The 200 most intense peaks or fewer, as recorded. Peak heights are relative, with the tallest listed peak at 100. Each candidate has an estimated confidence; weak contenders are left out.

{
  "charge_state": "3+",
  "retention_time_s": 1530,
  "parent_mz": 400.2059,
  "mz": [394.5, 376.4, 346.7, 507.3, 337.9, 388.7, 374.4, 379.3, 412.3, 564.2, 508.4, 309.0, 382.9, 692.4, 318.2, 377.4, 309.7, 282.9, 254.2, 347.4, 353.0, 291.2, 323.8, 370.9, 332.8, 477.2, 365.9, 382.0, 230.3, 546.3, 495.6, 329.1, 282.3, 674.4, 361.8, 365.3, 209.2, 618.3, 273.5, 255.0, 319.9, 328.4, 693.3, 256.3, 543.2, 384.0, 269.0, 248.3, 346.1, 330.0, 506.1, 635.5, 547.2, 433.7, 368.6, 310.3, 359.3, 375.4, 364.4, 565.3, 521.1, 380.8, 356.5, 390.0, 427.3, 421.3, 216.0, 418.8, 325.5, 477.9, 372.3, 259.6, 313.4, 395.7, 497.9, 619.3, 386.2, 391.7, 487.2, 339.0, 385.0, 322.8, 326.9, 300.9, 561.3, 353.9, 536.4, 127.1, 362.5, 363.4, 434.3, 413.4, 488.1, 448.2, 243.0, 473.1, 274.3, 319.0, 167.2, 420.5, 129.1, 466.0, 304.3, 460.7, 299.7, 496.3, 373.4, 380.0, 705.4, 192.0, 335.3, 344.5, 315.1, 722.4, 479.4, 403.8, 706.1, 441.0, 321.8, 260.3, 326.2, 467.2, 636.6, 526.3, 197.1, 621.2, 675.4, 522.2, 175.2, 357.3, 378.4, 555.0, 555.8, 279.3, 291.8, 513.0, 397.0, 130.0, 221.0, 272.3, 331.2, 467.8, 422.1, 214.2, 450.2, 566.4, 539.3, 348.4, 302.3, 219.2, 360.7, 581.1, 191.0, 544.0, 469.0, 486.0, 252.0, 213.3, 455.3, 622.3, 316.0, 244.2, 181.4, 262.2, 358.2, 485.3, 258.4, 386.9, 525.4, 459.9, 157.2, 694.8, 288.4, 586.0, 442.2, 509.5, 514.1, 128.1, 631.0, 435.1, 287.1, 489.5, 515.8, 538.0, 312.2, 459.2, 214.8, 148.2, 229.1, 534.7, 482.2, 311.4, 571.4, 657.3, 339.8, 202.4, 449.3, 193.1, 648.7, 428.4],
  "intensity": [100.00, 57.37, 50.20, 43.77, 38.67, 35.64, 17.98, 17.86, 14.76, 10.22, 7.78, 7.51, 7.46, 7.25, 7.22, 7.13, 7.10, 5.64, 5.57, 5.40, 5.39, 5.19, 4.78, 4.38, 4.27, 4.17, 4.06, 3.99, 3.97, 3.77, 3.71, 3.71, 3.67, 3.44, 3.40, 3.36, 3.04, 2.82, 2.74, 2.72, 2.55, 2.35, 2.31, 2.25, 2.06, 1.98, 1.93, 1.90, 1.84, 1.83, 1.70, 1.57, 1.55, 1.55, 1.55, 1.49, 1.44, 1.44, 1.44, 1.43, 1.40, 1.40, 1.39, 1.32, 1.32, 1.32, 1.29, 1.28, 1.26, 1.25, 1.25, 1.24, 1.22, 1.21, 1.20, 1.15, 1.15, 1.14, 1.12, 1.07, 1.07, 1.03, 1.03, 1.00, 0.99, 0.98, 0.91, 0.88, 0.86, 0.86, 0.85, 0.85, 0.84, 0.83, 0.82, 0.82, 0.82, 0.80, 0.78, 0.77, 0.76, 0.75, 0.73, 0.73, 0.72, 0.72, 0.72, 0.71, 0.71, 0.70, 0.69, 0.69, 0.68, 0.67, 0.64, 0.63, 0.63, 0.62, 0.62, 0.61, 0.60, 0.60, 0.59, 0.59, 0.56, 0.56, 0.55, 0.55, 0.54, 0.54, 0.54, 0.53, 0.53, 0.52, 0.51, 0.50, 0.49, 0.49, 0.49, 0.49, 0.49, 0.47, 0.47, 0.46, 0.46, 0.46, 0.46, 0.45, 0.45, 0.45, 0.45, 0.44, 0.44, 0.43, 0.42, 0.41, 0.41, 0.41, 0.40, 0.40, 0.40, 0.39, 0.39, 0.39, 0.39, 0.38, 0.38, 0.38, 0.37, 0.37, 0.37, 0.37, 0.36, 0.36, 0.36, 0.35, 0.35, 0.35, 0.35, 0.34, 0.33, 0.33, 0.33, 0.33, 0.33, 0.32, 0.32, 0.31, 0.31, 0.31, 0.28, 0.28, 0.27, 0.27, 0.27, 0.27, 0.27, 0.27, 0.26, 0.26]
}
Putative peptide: AHHMSQMK[TMT6plex] 0.98
PTMs: a TMT 6/10/11-plex tag on K8; Elemental formula: C47[13C]4H84N15[15N]O13S2; Precursor error: +0.7 ppm; Backbone bonds with an ion: 5 of 7; Organism: Paratrimastix pyriformis; Residues the ladder does not order: A1-H2, H3-M4
What each peak is: 376.4 = y1; 507.3 = y2; 361.8 = y4(2+); 209.2 = b2; 477.2 = b4; 564.2 = b5; 692.4 = b6; 346.7 = b6(2+); 412.3 = b7(2+); 337.9 = b6-18(2+); 394.5 = p-18(3+); 377.4 = y1+i; 508.4 = y2+i; 565.3 = b5+i; 693.3 = b6+i

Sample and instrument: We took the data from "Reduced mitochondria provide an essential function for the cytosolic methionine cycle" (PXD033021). Source species: Paratrimastix pyriformis. Recorded for this sample: material: cells; tmt channels: differential centrifugation subcellular fractions (LOPIT). The digesting enzyme was trypsin. MS instrument: Orbitrap Fusion | fragmentation: CID. Fragments were measured at unit resolution, so match them within 0.5 m/z.